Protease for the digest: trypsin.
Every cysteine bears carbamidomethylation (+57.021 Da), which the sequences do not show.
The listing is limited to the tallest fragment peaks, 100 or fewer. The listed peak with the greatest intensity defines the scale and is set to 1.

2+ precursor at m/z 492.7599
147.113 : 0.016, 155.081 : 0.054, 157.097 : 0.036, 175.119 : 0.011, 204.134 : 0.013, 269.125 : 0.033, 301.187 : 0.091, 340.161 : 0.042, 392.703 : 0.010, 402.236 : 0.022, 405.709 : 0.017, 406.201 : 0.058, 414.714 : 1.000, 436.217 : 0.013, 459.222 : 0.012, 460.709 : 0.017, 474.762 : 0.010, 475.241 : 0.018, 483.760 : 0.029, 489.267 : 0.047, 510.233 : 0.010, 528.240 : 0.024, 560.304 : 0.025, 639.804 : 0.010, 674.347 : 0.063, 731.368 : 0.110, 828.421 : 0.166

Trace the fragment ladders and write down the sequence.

The precursor sits at m/z 492.7599 with charge 2+, so the neutral mass is 983.505 Da.

Reading the y ions from the C-terminus, with water plus a proton (19.018) as the start:
y1 147.113: +128.095 = K
y2 204.134: +57.021 = G
y3 301.187: +97.053 = P
y4 402.236: +101.049 = T
y5 489.267: +87.031 = S
y6 560.304: +71.037 = A
y7 674.347: +114.043 = N
y8 731.368: +57.021 = G
y9 828.421: +97.053 = P
MH+ minus the last y ion: 156.09 = tentatively R, or G + V, order unknown

Result: [156.09]PGNASTPGK, incomplete where a mass is shown.

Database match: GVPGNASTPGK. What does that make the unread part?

156.09 Da is GV, whose residues add up to 156.090.
Its calculated mass is 983.504 Da, and the precursor gives 983.505.

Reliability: confident, 99%
Assigned peaks:
147.113  y1
155.081  int PG
157.097  b2
204.134  y2
269.125  int PGN
301.187  y3
340.161  int PGNA
402.236  y4
405.709  y9-H2O^2
406.201  y9-NH3^2
414.714  y9^2
489.267  y5
528.240  int PGNAST
560.304  y6
674.347  y7
731.368  y8
828.421  y9